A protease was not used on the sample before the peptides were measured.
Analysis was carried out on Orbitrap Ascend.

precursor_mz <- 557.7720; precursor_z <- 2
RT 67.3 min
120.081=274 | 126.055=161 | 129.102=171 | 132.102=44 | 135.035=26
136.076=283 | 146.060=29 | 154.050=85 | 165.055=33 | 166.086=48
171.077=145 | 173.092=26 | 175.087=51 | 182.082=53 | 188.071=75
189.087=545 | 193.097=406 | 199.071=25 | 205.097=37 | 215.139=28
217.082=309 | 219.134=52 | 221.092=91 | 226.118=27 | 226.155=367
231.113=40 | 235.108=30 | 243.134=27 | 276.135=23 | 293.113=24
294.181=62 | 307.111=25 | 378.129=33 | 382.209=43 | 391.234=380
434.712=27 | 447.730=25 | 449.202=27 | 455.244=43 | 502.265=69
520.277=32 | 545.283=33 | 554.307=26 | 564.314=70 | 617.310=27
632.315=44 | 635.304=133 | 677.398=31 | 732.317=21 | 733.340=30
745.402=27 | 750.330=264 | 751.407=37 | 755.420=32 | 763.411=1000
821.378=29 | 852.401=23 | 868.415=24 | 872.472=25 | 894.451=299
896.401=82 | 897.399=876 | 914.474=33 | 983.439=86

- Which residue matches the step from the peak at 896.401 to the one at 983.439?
  The gap is 87.038, which matches serine (S), residue mass 87.032.

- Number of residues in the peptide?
  9 amino acid residues.

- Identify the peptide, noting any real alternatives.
  GYMPRQYSL (firm, 99%)

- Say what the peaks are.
  y1 = 132.102, imm Y = 136.076, a2 = 193.097, y2 = 219.134, b2 = 221.092, y6^2 = 382.209, y7^2 = 447.730, int. PRQY = 545.283, int. PRQYS = 632.315, b6 = 733.340, y6-H2O = 745.402, y6 = 763.411, a7 = 868.415, y7 = 894.451, b7 = 896.401, b8 = 983.439
Further peaks fit a co-eluting peptide: SEFDDEPKF (2+, m/z 557.24): y1 = 166.086, b2 = 217.082, y2 = 294.181, y3 = 391.234, y4 = 520.277, y5 = 635.304, y6 = 750.330, y7 = 897.399